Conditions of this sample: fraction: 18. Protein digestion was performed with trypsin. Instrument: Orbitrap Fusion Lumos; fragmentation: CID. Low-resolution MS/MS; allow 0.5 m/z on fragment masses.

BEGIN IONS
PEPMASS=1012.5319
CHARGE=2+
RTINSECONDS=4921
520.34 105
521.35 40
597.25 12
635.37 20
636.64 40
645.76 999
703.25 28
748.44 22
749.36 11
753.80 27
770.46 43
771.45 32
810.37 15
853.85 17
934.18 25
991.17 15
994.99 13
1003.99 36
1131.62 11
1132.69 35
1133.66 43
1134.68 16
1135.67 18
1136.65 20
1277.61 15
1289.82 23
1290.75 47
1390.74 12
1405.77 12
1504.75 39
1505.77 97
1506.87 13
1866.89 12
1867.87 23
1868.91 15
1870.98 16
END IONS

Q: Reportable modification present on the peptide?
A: Yes, namely acetylation on the N-terminus, oxidation on M1, a TMT 6/10/11-plex tag on K9 and a TMT 6/10/11-plex tag on K14.

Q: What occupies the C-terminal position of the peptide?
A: Lysine, K.

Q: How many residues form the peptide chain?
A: 14 amino acid residues.

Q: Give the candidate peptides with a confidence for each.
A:
#1 (ac)-M(ox)ESLTDPSK(tmt)LDSGK(tmt) [99%]

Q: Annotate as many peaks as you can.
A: 520.34 is y3 +SGK(tmt), 635.37 is y4 +D, 748.44 is y5 +L, 1289.82 is y8 +PSK(tmt), 645.76 is y8 2+, 703.25 is y9 2+ +D, 1505.77 is y10 +T, 1504.75 is b11, 636.64 is y8-H2O 2+, 521.35 is y3 iso1, 749.36 is y5 iso1, 1506.87 is y10 iso1